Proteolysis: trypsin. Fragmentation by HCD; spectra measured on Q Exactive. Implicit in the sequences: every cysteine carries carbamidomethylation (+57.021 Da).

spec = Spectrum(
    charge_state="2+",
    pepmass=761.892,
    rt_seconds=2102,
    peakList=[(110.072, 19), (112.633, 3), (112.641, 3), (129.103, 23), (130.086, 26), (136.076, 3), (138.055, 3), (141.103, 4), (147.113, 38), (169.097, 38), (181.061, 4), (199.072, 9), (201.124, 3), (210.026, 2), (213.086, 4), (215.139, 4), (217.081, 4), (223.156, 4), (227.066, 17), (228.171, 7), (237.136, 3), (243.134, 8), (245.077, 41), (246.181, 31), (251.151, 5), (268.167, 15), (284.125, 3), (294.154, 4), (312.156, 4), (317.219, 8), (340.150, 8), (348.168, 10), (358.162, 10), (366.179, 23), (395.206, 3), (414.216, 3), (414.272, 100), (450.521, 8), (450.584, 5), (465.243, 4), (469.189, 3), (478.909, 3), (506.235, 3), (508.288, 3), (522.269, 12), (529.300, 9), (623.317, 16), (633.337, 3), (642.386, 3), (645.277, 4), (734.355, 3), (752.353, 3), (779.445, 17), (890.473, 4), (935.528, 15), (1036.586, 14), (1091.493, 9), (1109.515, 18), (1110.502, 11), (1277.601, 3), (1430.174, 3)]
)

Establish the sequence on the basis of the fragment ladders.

Precursor m/z = 761.892, charge = 2+, neutral mass = 1521.769 Da.

For the y series, read from the C-terminus and start from water plus a proton (19.018):
y1 147.113: +128.095 = K
y2 246.181: +99.068 = V
y3 317.219: +71.038 = A
y4 414.272: +97.053 = P
y5 529.300: +115.028 = D
y6 642.386: +113.086 = L/I
y7 779.445: +137.059 = H
y 935.528: +156.083 = possibly R, or G + V (order not shown)
y 1036.586: +101.058 = T
Step from the final y ion to the whole peptide (MH+): 486.19 = residues not identified by this step

b series, N-terminal end first, starting from the mass of a proton (1.007):
b2 245.077: +244.070 = possibly D + E, or M(+15.99) + P (order not shown)
b3 358.162: +113.085 = L/I
b 645.277: +287.115 = possibly T + W (order not shown)
b 1109.515: +464.238 = residues not identified by this step
b 1277.601: +168.086 = possibly A + P (order not shown)
End of the b ladder to MH+ - H2O: 227.17 = possibly K + V (order not shown)

Across the two ladders, b 358.162 to the complement of y 1036.586: 129.04 = E
Across the two ladders, b 645.277 to the complement of y 935.528: 57.02 = G
Across the two ladders, b 645.277 to the complement of y 779.445: 99.06 = V

The steps fix [gap 244.070]LETGVHLDPAVK, where a mass stands for residues that they leave open. Any L could be I.

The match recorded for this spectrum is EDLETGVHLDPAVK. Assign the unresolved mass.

- ED: calculated 244.070, observed 244.070
Whole peptide: calculated 1521.767 Da, measured 1521.769.

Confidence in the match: 99%
Interpreted peaks: y1+ (147.11) | y2+ (246.18) | y3+ (317.22) | y4+ (414.27) | y5+ (529.30) | y6+ (642.39) | y7+ (779.45) | y9+ (935.53) | y10+ (1036.59) | b2+ (245.08) | b3+ (358.16) | b6+ (645.28) | b10+ (1109.52) | b12+ (1277.60) | y1-H2O+ (129.10) | y1-NH3+ (130.09) | y2-H2O+ (228.17) | b2-H2O+ (227.07) | b3-H2O+ (340.15) | b4-H2O+ (469.19) | b10-H2O+ (1091.49) | a2+ (217.08) | int. PA-CO (141.10) | int. PA (169.10) | int. DP (213.09) | int. LE-CO (215.14) | int. HL-CO (223.16) | int. VH (237.14) | int. LE (243.13) | int. HL (251.15) | int. PAV (268.17) | int. DPA (284.13) | int. HLD (366.18) | int. TGVH (395.21) | imm(H) (110.07)